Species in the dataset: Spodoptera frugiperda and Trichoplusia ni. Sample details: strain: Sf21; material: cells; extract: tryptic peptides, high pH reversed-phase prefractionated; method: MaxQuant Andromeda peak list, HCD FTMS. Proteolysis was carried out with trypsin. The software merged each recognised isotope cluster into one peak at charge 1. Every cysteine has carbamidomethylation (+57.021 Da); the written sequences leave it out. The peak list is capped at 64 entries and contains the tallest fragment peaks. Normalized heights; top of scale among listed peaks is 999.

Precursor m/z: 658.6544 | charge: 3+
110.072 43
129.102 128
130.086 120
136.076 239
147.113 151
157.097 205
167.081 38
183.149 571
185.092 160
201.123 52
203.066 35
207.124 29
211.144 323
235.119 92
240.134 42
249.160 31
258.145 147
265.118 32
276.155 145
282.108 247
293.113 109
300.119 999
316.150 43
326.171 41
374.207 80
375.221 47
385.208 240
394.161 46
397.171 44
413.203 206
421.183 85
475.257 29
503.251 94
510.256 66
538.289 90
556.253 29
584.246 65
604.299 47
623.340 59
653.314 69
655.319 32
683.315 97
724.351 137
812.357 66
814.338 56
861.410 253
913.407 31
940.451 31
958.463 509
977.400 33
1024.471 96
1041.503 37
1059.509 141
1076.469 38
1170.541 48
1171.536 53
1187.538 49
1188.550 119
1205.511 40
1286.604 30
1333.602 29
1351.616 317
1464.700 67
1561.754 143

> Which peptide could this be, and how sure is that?
PSDLPIYETPHADYVEK (prob. 99%)

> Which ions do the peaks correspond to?
147.113 = y1, 276.155 = y2, 375.221 = y3, 538.289 = y4, 653.314 = y5, 724.351 = y6, 861.410 = y7, 958.463 = y8, 1059.509 = y9, 1188.550 = y10, 1351.616 = y11, 1464.700 = y12, 1561.754 = y13, 185.092 = b2, 300.119 = b3, 413.203 = b4, 510.256 = b5, 623.340 = b6, 129.102 = y1-H2O, 130.086 = y1-NH3, 258.145 = y2-H2O, 940.451 = y8-H2O, 1041.503 = y9-H2O, 1170.541 = y10-H2O, 1171.536 = y10-NH3, 1333.602 = y11-H2O, 167.081 = b2-H2O, 282.108 = b3-H2O, 157.097 = a2, 385.208 = a4, 183.149 = LP-CO internal, 203.066 = SD internal, 207.124 = PH-CO internal, 211.144 = LP internal, 235.119 = PH internal, 265.118 = YE-CO internal, 293.113 = YE internal, 316.150 = SDL internal, 326.171 = DLP internal, 374.207 = PIY internal, 394.161 = YET internal, 421.183 = PHAD internal, 503.251 = PIYE internal, 584.246 = PHADY internal, 604.299 = PIYET internal, 683.315 = PHADYV internal, 110.072 = imm(H), 136.076 = imm(Y)

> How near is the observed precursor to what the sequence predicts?
-0.2 ppm, based on a calculated m/z of 658.6546.

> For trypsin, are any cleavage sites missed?
Zero missed sites.

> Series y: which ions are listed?
y1, y2, y3, y4, y5, y6, y7, y8, y9, y10, y11, y12 and y13.

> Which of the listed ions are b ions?
b2, b3, b4, b5 and b6.